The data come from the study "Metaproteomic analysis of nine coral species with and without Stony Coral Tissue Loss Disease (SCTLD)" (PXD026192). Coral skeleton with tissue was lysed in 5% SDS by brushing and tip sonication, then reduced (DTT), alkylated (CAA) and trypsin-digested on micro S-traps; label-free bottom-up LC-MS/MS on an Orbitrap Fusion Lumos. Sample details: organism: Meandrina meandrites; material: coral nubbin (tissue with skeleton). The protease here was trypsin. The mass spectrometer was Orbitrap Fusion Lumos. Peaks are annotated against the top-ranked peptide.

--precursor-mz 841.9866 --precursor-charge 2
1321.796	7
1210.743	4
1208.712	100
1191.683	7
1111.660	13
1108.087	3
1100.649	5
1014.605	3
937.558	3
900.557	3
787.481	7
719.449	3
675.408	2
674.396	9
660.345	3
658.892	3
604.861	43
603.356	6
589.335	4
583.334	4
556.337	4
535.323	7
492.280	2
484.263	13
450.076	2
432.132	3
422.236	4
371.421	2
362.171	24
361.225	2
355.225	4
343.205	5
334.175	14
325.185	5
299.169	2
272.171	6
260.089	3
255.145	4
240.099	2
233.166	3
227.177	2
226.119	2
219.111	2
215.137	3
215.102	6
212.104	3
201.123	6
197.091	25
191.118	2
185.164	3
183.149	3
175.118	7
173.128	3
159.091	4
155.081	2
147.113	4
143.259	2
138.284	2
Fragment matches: y1 (175.118) | y2 (272.171) | y3 (343.205) | y5 (603.356) | y6 (674.396) | y7 (787.481) | y8 (900.557) | y9 (1014.605) | y10 (1111.660) | y10++ (556.337) | y11 (1208.712) | y11++ (604.861) | y12 (1321.796) | b2 (215.102) | b3 (362.171) | y2-NH3 (255.145) | y11-NH3 (1191.683) | b2-H2O (197.091) | a3 (334.175) | AF-CO internal (191.118) | PN internal (212.104) | AF internal (219.111) | LL internal (227.177) | PNL internal (325.185) | LPPN internal (422.236) | PPNLL internal (535.323)
Suggested sequence: (ac)-TAFLPPNLLALFAPR
Est. probability: 99%
Alternatives: none found
Error: +1.8 ppm | Backbone bonds with an ion: 12 of 14 | Measured neutral mass: 1681.959 Da | Order not fixed by the main ion series: T1-A2, L11-F12